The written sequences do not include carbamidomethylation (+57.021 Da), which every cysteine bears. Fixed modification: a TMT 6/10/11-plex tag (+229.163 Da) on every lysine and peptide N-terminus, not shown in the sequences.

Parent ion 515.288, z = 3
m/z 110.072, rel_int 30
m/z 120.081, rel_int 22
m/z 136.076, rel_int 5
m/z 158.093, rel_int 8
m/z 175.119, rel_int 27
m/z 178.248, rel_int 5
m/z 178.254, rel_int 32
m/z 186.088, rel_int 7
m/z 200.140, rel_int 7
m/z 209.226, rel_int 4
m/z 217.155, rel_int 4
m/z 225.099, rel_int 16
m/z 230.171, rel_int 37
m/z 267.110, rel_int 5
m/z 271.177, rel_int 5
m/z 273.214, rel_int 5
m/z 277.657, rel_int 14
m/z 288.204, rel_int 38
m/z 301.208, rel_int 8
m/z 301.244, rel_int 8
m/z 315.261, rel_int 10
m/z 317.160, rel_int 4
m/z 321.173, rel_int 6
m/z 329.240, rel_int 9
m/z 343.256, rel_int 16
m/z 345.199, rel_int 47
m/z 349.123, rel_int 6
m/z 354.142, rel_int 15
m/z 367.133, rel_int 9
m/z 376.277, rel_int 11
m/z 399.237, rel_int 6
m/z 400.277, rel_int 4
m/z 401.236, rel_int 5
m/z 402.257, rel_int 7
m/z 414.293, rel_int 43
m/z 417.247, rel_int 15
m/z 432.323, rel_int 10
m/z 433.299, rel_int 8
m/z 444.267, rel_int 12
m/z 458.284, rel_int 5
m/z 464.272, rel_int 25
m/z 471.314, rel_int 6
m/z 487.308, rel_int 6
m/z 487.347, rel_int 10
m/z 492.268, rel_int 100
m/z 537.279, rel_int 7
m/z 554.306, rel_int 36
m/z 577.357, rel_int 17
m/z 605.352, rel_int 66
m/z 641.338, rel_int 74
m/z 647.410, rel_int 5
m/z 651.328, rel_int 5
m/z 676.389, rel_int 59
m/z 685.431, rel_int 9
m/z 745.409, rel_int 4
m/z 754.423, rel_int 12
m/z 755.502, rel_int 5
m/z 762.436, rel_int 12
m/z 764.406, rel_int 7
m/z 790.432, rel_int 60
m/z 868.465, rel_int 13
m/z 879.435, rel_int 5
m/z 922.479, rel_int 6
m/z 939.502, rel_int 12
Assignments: y1 +R 175.119, y2 +L 288.204, y3 +E 417.247, y4 +H 554.306, y4(2+) 277.657, y5 +S 641.338, y5(2+) 321.173, y6 +I 754.423, y7 +N 868.465, y8 +A 939.502, b1 +D 345.199, b2 +F 492.268, b3 +I 605.352, b4 +A 676.389, b5 +N 790.432, y1-NH3 158.093, y2-NH3 271.177, y3-H2O 399.237, y4-NH3 537.279, y8-NH3 922.479, a2 464.272, a3 577.357, a5 762.436, internal-AN 186.088, internal-SH 225.099, internal-HE 267.110, internal-SHE 354.142, imm H 110.072, imm F 120.081, tag ion 230.171
Match: DFIANISHELR
Reliability: 0.99
Not ruled out: -
Mods: only the fixed ones
Formula: C66[13C]4H111N18[15N]O20
Calculated mass: 1542.8357 Da
Explained intensity: 73%
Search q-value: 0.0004
Protein match: histidine kinase (Dhaf_2285, B8FSV5)
Precursor neutral mass: 1542.842 Da

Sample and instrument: Biological source: Desulfitobacterium hafniense DCB-2. Conditions of this sample: strain: DCB-2; material: cells; extract: OFF-Gel peptide fraction; fraction: 04. Enzymatic digestion was performed using trypsin. MS instrument: Orbitrap Fusion Lumos | fragmentation: HCD.